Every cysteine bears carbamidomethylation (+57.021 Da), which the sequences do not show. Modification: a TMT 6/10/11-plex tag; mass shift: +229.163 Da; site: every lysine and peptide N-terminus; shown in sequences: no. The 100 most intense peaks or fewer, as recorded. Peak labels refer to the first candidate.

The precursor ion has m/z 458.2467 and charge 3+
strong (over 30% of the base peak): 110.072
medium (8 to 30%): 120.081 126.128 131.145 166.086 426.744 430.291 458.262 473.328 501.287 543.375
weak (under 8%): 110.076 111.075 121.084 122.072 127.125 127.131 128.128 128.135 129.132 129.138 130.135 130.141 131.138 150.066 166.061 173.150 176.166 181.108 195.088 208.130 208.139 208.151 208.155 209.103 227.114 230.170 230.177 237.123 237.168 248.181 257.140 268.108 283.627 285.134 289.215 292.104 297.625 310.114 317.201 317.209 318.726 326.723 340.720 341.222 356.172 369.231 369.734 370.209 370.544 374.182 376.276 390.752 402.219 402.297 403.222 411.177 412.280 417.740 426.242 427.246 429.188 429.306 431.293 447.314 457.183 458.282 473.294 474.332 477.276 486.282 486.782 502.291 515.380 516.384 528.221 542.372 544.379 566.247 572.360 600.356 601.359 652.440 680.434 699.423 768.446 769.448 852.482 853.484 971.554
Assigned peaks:
166.086 y(1)
237.123 y(2)
374.182 y(3)
317.201 b(1)
430.291 b(2)
543.375 b(3)
680.434 b(4)
340.720 b(4)^2
369.231 b(5)^2
852.482 b(6)
426.744 b(6)^2
356.172 y(3)-H2O
412.280 b(2)-H2O
417.740 b(6)-H2O^2
402.297 a(2)
515.380 a(3)
652.440 a(4)
181.108 HA-CO internal
195.088 HG internal
209.103 HA internal
257.140 FH-CO internal
285.134 FH internal
310.114 HGD internal
457.183 HGDF internal
110.072 imm(H)
120.081 imm(F)
230.170 tag ion
126.128 tag reporter
127.125 tag reporter
127.131 tag reporter
128.128 tag reporter
128.135 tag reporter
129.132 tag reporter
129.138 tag reporter
130.135 tag reporter
130.141 tag reporter
131.138 tag reporter
131.145 tag reporter
111.075 imm(H) M+1
121.084 imm(F) M+1
341.222 b(4)^2 M+1
369.734 b(5)^2 M+1
427.246 b(6)^2 M+1
431.293 b(2) M+1
516.384 a(3) M+1
544.379 b(3) M+1
853.484 b(6) M+1
Proposed sequence: SLLHGDFHAF
Certainty: 99%
Chemical formula: C62[13C]4H94N15[15N]O16
Calculated mass: 1371.7138 Da
Precursor error: +3.2 ppm
Explained intensity: 72%
Bond coverage: 9 of 9
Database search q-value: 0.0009
From protein: Amino acid transporter heavy chain SLC3A2 (SLC3A2, P08195)
Location: 535-544
Observed mass: 1371.718 Da
Residues the ladder does not order: none

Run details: Sample from Homo sapiens. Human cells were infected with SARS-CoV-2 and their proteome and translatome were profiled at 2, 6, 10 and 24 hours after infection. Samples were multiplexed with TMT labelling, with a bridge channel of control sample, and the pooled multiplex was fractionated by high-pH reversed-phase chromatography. The sample: run type: fraction series; material: cells; fraction: 5. The digest was prepared with trypsin. Spectra from Q Exactive HF, fragmentation method HCD.